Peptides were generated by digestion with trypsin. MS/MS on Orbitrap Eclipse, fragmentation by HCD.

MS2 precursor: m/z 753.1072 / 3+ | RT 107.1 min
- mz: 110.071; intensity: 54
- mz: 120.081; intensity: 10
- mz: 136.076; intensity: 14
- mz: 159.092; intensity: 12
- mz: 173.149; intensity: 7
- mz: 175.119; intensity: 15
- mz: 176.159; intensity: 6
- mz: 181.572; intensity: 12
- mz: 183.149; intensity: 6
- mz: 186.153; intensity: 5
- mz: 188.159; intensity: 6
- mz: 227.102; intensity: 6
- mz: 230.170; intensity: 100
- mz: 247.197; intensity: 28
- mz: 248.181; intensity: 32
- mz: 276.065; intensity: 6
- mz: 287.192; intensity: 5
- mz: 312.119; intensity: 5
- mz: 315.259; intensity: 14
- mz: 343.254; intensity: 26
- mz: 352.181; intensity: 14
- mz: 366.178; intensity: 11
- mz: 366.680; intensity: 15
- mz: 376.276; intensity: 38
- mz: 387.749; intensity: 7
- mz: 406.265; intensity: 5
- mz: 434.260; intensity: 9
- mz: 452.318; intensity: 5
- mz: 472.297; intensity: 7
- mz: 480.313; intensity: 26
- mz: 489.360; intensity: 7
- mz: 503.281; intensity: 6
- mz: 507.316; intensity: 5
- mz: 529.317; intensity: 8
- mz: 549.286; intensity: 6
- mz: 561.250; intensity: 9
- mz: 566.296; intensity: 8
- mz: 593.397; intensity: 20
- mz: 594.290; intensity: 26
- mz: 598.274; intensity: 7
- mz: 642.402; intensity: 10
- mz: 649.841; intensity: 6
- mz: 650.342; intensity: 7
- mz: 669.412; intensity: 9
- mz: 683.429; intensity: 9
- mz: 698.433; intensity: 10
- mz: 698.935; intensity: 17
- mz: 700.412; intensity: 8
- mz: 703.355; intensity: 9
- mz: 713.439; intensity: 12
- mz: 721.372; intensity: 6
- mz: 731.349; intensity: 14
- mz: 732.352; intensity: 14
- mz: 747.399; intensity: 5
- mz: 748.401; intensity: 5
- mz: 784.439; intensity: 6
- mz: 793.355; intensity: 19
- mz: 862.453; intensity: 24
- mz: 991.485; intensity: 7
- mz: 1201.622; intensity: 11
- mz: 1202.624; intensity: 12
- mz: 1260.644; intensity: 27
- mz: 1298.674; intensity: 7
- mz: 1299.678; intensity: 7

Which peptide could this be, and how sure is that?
{"(+229.16)-IEGLAPK(+229.16)LDPEEMK(+229.16)": 0.99}

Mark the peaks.
* 230.170 = tag ion
* 315.259 = a1
* 343.254 = b1
* 376.276 = y1
* 472.297 = b2
* 507.316 = y2
* 529.317 = b3
* 642.402 = b4
* 698.433 = b9 2+
* 698.935 = b9 2+ M+1
* 713.439 = b5
* 862.453 = y5

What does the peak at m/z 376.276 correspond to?
The peak at m/z 376.276 belongs to y1, i.e. the last residue (K), charge 1+.

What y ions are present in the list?
y1, y2 and y5.

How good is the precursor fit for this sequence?
The m/z should be 753.1075 in theory, so the error is -0.5 ppm.

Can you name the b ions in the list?
b1, b2, b3, b4, b5 and b9.